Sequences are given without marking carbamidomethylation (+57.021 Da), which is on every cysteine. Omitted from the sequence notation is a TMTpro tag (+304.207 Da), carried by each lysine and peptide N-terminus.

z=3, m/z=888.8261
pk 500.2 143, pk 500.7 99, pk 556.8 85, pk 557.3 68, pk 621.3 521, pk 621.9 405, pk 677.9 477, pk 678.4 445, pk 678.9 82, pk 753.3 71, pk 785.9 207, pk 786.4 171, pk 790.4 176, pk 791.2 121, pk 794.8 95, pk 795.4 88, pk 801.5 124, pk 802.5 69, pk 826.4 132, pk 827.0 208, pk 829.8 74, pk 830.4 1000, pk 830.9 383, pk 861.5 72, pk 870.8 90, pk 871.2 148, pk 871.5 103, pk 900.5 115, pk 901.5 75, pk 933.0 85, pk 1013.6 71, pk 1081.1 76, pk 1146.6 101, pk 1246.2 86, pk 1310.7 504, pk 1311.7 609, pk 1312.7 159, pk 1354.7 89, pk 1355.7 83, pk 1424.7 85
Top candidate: AGTGHGVDIELPEALVNTVLAQR, strong, 90%
PTMs: only the fixed ones
Monoisotopic mass: 2663.4567 Da
Explained intensity: 34%
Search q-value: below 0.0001
From protein: histidine kinase (KY5_8075c, A0A291QNJ8)
Protein's organism: Streptomyces formicae
Precursor neutral mass: 2663.456 Da
Peak annotations: y7 801.5, y8 900.5, y9 1013.6, y12 1310.7, b8 2+ 500.2, b9 2+ 556.8, b10 2+ 621.3, b11 1354.7, b11 2+ 677.9, b14 2+ 826.4, b16 2+ 933.0, b20 2+ 1146.6, y7 13C 802.5, y8 13C 901.5, b11 13C 1355.7

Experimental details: Species: Streptomyces formicae. Recorded for this sample: material: whole-cell biomass; medium: SFM agar; time: 5 days growth. The enzyme used for digestion was trypsin. How were the spectra acquired? On Orbitrap Eclipse, using CID. Fragment tolerance: 0.5 m/z.